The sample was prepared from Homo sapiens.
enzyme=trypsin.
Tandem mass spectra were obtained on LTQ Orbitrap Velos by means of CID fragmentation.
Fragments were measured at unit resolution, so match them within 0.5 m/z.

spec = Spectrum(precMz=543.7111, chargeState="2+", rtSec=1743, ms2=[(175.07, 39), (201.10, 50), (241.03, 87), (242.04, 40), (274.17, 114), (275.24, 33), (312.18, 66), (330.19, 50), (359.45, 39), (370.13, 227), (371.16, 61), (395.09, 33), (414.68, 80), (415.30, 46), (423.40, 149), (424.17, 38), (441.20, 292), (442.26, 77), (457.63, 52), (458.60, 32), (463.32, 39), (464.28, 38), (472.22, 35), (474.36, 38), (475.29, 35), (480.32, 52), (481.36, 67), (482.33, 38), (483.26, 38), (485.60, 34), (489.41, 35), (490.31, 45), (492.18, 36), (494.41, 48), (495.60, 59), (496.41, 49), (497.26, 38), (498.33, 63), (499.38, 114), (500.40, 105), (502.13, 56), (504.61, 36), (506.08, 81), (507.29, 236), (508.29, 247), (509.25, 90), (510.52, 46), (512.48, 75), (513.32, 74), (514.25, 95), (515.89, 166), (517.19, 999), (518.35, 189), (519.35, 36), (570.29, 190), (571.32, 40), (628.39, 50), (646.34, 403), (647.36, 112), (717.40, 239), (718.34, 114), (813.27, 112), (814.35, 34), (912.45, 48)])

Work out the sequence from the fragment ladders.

Neutral mass 1085.408 Da (precursor m/z 543.7111, 2+).

y ladder, read from the C-terminal end, beginning with water plus a proton (19.018):
y1 175.07: +156.05 = R
y2 274.17: +99.10 = V
y? 517.19: +243.02 = a gap, perhaps D + K/Q, or E + N, or G + W, or R + S
y? 646.34: +129.15 = E
y? 717.40: +71.06 = A
Spacing between the final y ion and MH+: 369.01 = a gap, left open

b ladder (N-terminus first), start = proton (1.007):
b2 241.03: +240.02 = a gap, perhaps C + H
b3 370.13: +129.10 = E
b4 441.20: +71.07 = A
b5 570.29: +129.09 = E
b? 813.27: +242.98 = a gap, perhaps D + K/Q, or E + N, or G + W, or R + S
b? 912.45: +99.18 = V
(MH+ - H2O) less the final b ion: 155.95 = R

Reading, N- to C-terminus: <240.02>EAE<242.98>VR (unresolved stretches are given as masses).

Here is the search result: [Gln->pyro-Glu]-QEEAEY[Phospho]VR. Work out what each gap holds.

- [Gln->pyro-Glu]-QE: calculated 240.075, observed 240.02
- Y[Phospho]: calculated 243.030, observed 242.98
The peptide's calculated mass is 1085.407 Da.

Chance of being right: 99%
Assigned peaks: 175.07 y1 | 241.03 b2 | 274.17 y2 | 370.13 b3 | 371.16 b3 M+1 | 441.20 b4 | 442.26 b4 M+1 | 517.19 y3 | 518.35 y3 M+1 | 570.29 b5 | 571.32 b5 M+1 | 646.34 y4 | 647.36 y4 M+1 | 717.40 y5 | 718.34 y5 M+1 | 813.27 b6 | 814.35 b6 M+1 | 912.45 b7